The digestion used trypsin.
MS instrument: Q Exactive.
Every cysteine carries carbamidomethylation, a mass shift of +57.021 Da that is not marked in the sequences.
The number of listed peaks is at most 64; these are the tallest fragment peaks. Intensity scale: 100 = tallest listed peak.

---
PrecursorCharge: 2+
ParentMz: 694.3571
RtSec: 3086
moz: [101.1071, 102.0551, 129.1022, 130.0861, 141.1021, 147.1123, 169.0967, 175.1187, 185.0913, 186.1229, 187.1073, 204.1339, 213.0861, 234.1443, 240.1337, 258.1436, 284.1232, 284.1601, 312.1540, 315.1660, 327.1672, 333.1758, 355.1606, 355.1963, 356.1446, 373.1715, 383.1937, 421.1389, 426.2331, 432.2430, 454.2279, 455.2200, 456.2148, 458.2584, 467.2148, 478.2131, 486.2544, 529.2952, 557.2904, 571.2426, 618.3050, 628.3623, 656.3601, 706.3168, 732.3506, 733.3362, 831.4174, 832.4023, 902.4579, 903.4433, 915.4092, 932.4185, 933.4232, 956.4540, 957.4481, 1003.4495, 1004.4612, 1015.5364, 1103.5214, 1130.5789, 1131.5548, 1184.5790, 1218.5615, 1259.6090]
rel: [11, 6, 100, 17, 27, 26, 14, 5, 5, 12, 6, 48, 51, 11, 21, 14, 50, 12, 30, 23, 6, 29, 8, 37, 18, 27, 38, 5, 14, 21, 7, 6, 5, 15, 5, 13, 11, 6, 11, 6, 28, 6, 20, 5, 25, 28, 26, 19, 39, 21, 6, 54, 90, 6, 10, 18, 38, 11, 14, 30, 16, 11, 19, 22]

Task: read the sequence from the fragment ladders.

The precursor's neutral mass is 1386.700 Da, given m/z 694.3571 and charge 2+.

y ions read from the C-terminal end; the starting point is water plus a proton (19.018):
y1 147.1123: +128.0945 = K
y2 204.1339: +57.0216 = G
y3 333.1758: +129.0419 = E
y4 432.2430: +99.0672 = V
y? 618.3050: +186.0620 = a gap (could be W, or A + D, or E + G, in either order)
y? 732.3506: +114.0456 = N
y? 831.4174: +99.0668 = V
y? 902.4579: +71.0405 = A
y? 1015.5364: +113.0785 = L/I
y? 1259.6090: +244.0726 = a gap (could be D + E, or M(+15.99) + P, in either order)
Subtracting the last y ion from MH+: 128.10 = K

b series, read from the N-terminus, beginning at a proton (1.007):
b2 258.1436: +257.1363 = a gap (could be A + W, or E + K, or R + T, in either order)
b3 373.1715: +115.0279 = D
b4 486.2544: +113.0829 = L/I
b5 557.2904: +71.0360 = A
b6 656.3601: +99.0697 = V
b? 1184.5790: +528.2189 = an unresolved gap
Beyond the last b ion, up to the whole peptide (MH+, less water): 185.12 = a gap (could be G + K, in either order)

Given the precursor mass, the b ion at 258.1436 and the y ion at 1259.6090 break bonds that are 129.04 apart: E

The steps fix KEDLAVN[186.0620]VEGK, where a mass stands for residues that they leave open. Leu and Ile weigh the same, so both are written L.

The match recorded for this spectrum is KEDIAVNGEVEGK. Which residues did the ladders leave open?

186.0620 Da is GE, whose residues add up to 186.064.
Peptide mass: 1386.699 Da (calculated).

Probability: 99%
Assignments: 147.1123 -> y1+ | 204.1339 -> y2+ | 333.1758 -> y3+ | 432.2430 -> y4+ | 618.3050 -> y6+ | 732.3506 -> y7+ | 831.4174 -> y8+ | 902.4579 -> y9+ | 1015.5364 -> y10+ | 1259.6090 -> y12+ | 258.1436 -> b2+ | 373.1715 -> b3+ | 486.2544 -> b4+ | 557.2904 -> b5+ | 656.3601 -> b6+ | 1184.5790 -> b11+ | 129.1022 -> y1-H2O+ | 130.0861 -> y1-NH3+ | 186.1229 -> y2-H2O+ | 187.1073 -> y2-NH3+ | 315.1660 -> y3-H2O+ | 240.1337 -> b2-H2O+ | 355.1606 -> b3-H2O+ | 356.1446 -> b3-NH3+ | 101.1071 -> a1+ | 458.2584 -> a4+ | 529.2952 -> a5+ | 628.3623 -> a6+ | 102.0551 -> imm. E
Probably co-isolated: APDVAPEEVDESK/2 at m/z 693.32, with 169.0967 -> b2+ | 234.1443 -> y2+ | 284.1232 -> b3+ | 383.1937 -> b4+ | 454.2279 -> b5+ | 478.2131 -> y4+ | 932.4185 -> y8+ | 1003.4495 -> y9+